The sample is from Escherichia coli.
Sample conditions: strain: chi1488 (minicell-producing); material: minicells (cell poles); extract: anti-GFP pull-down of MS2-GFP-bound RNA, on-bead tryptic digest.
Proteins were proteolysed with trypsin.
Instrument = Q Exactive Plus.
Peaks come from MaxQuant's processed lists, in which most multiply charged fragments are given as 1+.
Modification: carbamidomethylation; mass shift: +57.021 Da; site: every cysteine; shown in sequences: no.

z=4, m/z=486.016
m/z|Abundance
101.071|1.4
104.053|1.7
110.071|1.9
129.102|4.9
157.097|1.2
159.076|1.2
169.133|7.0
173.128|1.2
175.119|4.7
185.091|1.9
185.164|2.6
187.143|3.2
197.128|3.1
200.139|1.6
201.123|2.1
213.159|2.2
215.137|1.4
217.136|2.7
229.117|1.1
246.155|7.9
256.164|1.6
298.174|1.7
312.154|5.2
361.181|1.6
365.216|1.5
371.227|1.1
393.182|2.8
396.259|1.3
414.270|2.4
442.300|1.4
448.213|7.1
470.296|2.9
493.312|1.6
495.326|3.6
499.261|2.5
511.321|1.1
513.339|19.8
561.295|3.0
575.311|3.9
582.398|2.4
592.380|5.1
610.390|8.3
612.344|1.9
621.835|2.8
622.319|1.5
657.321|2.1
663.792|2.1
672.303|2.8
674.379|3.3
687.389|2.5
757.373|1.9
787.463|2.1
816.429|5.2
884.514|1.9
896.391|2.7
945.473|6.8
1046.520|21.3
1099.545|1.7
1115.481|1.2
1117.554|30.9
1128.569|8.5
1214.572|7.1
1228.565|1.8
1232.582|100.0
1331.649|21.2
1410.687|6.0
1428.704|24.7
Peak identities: immonium Q = 101.071, int. VP-CO = 169.133, int. TV-CO = 173.128, y1 = 175.119, int. IT-CO = 187.143, int. VP = 197.128, b2 = 200.139, int. TV = 201.123, int. IT = 215.137, int. TVP = 298.174, int. PVD = 312.154, b4-H2O = 396.259, b4 = 414.270, int. KITV = 442.300, b5-H2O = 495.326, b5 = 513.339, a6 = 582.398, b6-H2O = 592.380, b6 = 610.390, y11-H2O++ = 657.321, y5 = 687.389, y6 = 816.429, y7 = 945.473, y8 = 1046.520, y9-H2O = 1099.545, y9 = 1117.554, y10-H2O = 1214.572, y10 = 1232.582, y11 = 1331.649, y12-H2O = 1410.687, y12 = 1428.704
Shortlist: {"AKITVPVDATEEQVRER": 0.99}
Modified residues: none; Molecular formula: C82H141N25O29; Calculated mass: 1940.0327 Da; Explained intensity: 76%; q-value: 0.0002; Protein match: Leucine--tRNA ligase (leuS, Q8XBN8); Position in protein: 812-828; Taxon: Escherichia coli; Precursor neutral mass: 1940.035 Da; Residues the ladder does not order: A1-K2, I3-T4, Q13-E16